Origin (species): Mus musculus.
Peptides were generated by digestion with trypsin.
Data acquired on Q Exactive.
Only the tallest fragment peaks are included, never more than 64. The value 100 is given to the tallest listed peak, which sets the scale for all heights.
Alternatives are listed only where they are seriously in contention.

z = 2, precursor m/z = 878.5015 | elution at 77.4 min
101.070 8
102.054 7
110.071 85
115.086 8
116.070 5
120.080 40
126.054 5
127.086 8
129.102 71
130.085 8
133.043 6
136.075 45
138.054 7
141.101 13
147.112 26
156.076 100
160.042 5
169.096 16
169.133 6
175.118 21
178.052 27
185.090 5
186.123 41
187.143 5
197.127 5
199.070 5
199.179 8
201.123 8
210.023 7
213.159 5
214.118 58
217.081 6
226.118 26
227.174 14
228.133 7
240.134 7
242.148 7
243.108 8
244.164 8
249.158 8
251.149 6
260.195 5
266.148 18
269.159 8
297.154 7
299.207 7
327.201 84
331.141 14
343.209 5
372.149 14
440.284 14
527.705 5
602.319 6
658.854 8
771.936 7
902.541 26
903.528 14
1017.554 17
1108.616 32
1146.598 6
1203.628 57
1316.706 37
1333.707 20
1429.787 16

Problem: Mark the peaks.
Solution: 327.201 is b3; 214.118 is b2; 1203.628 is y12; 186.123 is a2; 1316.706 is y13; 902.541 is y9; 175.118 is y1; 1017.554 is y10; 1429.787 is y14; 440.284 is b4; 658.854 is y13++; 299.207 is a3; 771.936 is y15++; 102.054 is E immonium; 1146.598 is y11; 602.319 is y12++

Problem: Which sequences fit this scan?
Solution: NVLLLGEDGAGKTSLIR
Match probability: 99%

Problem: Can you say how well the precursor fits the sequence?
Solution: Calc. m/z 878.5018, error -0.3 ppm.